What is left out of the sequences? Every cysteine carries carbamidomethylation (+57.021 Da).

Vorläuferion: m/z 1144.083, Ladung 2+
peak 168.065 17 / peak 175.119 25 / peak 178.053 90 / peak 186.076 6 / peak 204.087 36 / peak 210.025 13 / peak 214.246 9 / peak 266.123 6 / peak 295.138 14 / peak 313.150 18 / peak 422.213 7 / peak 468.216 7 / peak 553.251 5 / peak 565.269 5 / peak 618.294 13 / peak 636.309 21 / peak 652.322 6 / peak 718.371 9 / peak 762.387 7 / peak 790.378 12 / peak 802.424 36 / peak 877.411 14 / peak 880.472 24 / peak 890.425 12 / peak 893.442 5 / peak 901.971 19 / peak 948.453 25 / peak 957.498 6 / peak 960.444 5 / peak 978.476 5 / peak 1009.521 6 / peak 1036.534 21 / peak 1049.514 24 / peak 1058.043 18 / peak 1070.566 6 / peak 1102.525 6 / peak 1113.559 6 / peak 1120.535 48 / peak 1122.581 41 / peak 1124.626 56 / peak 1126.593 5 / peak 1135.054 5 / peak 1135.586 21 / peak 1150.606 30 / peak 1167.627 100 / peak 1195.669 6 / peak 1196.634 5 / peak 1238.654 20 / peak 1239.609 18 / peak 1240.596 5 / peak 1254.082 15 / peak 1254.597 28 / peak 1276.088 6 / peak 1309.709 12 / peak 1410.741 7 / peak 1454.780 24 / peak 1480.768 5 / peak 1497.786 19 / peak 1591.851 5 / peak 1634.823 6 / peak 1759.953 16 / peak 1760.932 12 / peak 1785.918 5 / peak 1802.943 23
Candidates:
1. TAPSQPAHSTAAPPK(carb)PTGMGAIR	0.85
2. none of these	0.15
Formula: C97H159N31O31S | Matched intensity: 51% | Cleavages seen: 12 of 22 | From protein: PDZ and LIM domain protein Zasp (DPMN_030916, A0A9D4RGT9) | Protein positions: 253-275 | Observed mass: 2286.151 Da | Order not fixed by the main ion series: T1-A2, S4-Q5, P6-A7, P14-K15, P16-I22
Assignments: 175.119 y(1), 295.138 PSQ-H2O internal, 313.150 PSQ internal, 468.216 b(5)-NH3, 565.269 b(6)-NH3, 618.294 PSQPAH internal, 636.309 b(7)-NH3, 762.387 a(8), 790.378 b(8), 802.424 y(8), 877.411 b(9), 893.442 y(18)-NH3 2+, 901.971 y(18) 2+, 957.498 y(19)-NH3 2+, 960.444 b(10)-H2O, 978.476 b(10), 1009.521 y(20) 2+, 1049.514 b(11), 1058.043 y(21) 2+, 1070.566 y(10), 1102.525 b(12)-H2O, 1120.535 b(12), 1135.586 p-NH3 2+, 1150.606 y(11)-NH3, 1167.627 y(11), 1238.654 y(12), 1309.709 y(13), 1410.741 y(14), 1480.768 y(15)-NH3, 1497.786 y(15), 1634.823 y(16), 1785.918 y(18)-NH3, 1802.943 y(18)

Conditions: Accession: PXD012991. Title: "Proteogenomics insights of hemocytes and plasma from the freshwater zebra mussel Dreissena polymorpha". The sample under study is from Dreissena polymorpha. The digesting enzyme was trypsin. The mass spectrometer used for acquisition was Q Exactive.